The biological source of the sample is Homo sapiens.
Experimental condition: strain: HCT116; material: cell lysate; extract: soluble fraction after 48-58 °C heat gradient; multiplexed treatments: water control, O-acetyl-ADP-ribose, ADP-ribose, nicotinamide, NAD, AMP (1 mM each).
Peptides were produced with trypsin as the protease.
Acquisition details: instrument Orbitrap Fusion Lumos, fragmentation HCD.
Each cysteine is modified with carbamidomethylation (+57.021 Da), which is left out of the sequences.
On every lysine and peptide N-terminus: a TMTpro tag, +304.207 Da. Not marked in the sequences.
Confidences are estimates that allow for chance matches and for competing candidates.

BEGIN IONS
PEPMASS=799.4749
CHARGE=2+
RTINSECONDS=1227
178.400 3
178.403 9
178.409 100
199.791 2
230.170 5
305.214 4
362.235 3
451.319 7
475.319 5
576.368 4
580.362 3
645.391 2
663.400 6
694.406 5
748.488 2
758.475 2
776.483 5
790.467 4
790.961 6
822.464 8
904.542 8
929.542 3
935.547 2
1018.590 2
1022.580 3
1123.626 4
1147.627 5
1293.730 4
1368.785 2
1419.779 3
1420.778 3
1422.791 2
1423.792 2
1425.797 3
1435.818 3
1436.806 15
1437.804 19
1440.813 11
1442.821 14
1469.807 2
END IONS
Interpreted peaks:
  451.32 y1 +K
  580.36 y2 +E
  694.41 y3 +N
  822.46 y4 +Q
  935.55 y5 +I
  1022.58 y6 +S
  1123.63 y7 +T
  362.24 b1 +G
  475.32 b2 +L
  576.37 b3 +T
  663.40 b4 +S
  776.48 b5 +I
  904.54 b6 +Q
  1018.59 b7 +N
  1147.63 b8 +E
  645.39 b4-H2O
  758.48 b5-H2O
  748.49 a5
  790.47 parent-H2O++
  790.96 parent-NH3++
  305.21 tag ion
Putative peptide: GLTSIQNEK
Est. probability: 99%
Next best: -
Molecular formula: C57[13C]14H122N14[15N]4O22
Precursor mass error: +1.3 ppm
Matched intensity: 30%
Cleavages seen: 8 of 8
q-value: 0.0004
Source protein: Zinc finger FYVE domain-containing protein 16 (ZFYVE16, Q7Z3T8)
Residues: 87-95
Precursor neutral mass: 1596.935 Da